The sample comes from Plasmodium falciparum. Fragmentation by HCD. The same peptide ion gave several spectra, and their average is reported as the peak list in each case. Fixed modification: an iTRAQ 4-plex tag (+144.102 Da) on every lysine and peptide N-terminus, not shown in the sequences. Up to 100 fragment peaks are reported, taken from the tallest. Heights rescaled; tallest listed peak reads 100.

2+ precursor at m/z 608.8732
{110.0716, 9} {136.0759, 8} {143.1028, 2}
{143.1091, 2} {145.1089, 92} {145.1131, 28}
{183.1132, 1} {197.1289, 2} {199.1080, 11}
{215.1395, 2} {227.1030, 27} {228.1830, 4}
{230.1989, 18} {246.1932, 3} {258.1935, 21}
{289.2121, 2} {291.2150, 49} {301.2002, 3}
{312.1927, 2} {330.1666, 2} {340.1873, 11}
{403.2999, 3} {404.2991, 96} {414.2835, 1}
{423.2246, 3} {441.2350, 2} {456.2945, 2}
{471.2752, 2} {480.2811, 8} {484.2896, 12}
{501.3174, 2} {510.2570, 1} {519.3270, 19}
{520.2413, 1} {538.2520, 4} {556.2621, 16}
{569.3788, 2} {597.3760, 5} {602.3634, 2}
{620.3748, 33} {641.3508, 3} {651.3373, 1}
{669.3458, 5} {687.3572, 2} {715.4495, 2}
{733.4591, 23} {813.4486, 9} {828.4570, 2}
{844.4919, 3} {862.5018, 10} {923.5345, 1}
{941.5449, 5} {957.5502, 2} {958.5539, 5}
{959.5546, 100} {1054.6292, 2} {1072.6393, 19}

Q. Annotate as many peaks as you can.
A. y7+ at 959.5546 | y2+ at 404.2991 | cleaved tag at 145.1089 | y1+ at 291.2150 | y4+ at 620.3748 | int PE at 227.1030 | y5+ at 733.4591 | b1+ at 258.1935 | y3+ at 519.3270 | a1+ at 230.1989 | int PEITD at 556.2621 | b3+ at 484.2896 | int PE-CO at 199.1080 | int PEI at 340.1873 | y6+ at 862.5018 | b6+ at 813.4486 | y7++ at 480.2811 | y7-H2O+ at 941.5449 | b4+ at 597.3760 | int PEITDL at 669.3458 | y6-H2O+ at 844.4919 | int PEIT at 441.2350 | int ITD at 330.1666 | y4-H2O+ at 602.3634 | int IT at 215.1395 | a4+ at 569.3788 | int IT-H2O at 197.1289 | y5-H2O+ at 715.4495 | a3+ at 456.2945 | y7-H2O++ at 471.2752 | y3-H2O+ at 501.3174

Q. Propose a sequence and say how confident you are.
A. LPEITDLK - 99%